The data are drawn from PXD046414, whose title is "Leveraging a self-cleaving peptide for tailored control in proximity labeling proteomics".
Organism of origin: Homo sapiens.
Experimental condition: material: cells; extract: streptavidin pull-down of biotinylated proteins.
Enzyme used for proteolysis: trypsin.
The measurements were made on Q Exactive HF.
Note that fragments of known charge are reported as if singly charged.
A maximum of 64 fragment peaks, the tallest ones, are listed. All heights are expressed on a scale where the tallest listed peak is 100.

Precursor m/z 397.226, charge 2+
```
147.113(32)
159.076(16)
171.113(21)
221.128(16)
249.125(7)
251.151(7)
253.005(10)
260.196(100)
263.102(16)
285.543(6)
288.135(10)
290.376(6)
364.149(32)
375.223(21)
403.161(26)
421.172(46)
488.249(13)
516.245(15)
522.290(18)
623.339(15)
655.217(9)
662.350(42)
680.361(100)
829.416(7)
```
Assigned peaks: {"147.113": "y(1) +K", "260.196": "y(2) +L", "375.223": "y(3) +D", "522.290": "y(4) +F", "623.339": "y(5) +T", "680.361": "y(6) +G", "171.113": "b(2) +IG", "662.350": "y(6)-H2O", "516.245": "b(5)-H2O", "159.076": "int GT", "221.128": "int TF-CO", "249.125": "int TF", "263.102": "int FD", "364.149": "int TFD", "421.172": "int GTFD"}
Plausible peptides:
1) IGTFDLK (prob. 99%)
Mods: none; Calculated mass: 792.4382 Da; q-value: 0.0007; Protein: Delta(14)-sterol reductase LBR (LBR, Q14739); Position in protein: 378-384; Precursor neutral mass: 792.437 Da